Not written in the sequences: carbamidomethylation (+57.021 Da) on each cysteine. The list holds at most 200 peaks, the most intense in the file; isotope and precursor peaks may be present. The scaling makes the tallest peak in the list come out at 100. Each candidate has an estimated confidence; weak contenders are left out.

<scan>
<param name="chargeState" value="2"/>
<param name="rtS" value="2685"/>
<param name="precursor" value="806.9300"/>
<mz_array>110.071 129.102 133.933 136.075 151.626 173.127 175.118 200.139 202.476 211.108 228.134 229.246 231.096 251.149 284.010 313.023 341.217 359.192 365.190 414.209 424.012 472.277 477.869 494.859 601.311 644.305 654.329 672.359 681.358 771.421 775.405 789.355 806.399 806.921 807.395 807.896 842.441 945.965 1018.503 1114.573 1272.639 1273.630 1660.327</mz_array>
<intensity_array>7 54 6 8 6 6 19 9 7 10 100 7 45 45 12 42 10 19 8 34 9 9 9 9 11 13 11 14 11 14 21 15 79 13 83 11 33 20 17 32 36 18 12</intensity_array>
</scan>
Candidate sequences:
#1 LNLSASNAAVAELKPD (confidence 0.99)
Modifications: none
Formula: C69H117N19O25
Monoisotopic mass: 1611.8468 Da
Share of listed intensity explained: 36%
Bond coverage: 9 of 15
From protein: Trafficking protein particle complex subunit 13 (TRAPPC13, A5PLN9)
Protein positions: 110-125
Peaks accounted for: 200.139 (a2), 211.108 (b2-NH3), 228.134 (b2), 231.096 (y2), 341.217 (b3), 359.192 (y3), 472.277 (y4), 601.311 (y5), 672.359 (y6), 771.421 (y7), 842.441 (b9), 1114.573 (y11), 1272.639 (y13)

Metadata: The sample was taken from Homo sapiens. Fragmentation type: HCD.